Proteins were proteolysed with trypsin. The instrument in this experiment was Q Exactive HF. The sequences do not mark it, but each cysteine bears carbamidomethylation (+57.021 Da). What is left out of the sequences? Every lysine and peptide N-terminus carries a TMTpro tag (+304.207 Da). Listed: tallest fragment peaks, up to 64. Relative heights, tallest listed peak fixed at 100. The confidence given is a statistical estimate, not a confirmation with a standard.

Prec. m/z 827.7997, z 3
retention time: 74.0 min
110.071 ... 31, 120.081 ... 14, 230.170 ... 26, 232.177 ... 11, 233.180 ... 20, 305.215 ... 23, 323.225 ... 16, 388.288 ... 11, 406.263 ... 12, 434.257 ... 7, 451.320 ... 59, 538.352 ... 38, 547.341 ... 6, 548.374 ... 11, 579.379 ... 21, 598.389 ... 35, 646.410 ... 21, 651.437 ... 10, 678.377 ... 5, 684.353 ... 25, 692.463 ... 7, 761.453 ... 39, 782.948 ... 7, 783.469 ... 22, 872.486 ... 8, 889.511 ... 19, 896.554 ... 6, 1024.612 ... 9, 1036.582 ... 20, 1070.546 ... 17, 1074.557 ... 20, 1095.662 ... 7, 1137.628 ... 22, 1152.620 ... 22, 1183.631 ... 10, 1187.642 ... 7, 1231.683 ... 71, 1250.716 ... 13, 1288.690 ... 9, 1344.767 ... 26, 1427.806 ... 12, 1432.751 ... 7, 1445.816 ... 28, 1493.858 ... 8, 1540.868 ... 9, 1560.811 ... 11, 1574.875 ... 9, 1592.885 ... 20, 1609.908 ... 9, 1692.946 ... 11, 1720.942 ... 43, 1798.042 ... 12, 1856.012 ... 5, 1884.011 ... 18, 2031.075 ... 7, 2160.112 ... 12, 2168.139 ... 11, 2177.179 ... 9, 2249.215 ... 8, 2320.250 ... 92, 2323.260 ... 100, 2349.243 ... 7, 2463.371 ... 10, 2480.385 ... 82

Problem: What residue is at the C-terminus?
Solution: K (lysine).

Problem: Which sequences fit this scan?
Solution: TYDKDITFQYFK, 99%

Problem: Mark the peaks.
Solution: 120.08 = immonium F | 305.22 = whole tag | 406.26 = b1 | 451.32 = y1 | 598.39 = y2 | 684.35 = b3 | 761.45 = y3 | 872.49 = y4-NH3 | 889.51 = y4 | 1036.58 = y5 | 1137.63 = y6 | 1231.68 = b5 | 1250.72 = y7 | 1344.77 = b6 | 1427.81 = b7-H2O | 1445.82 = b7 | 1574.88 = b8-H2O | 1592.89 = b8 | 1692.95 = a9 | 1720.94 = b9 | 1798.04 = y9 | 1856.01 = a10 | 1884.01 = b10 | 2031.08 = b11

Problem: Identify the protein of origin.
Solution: Calcipressin-1 (Rcan1, Q6IN33), residues 38 to 49.

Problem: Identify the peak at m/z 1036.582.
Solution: What appears at m/z 1036.582 is y5, namely the last 5 residues (FQYFK), charge 1+.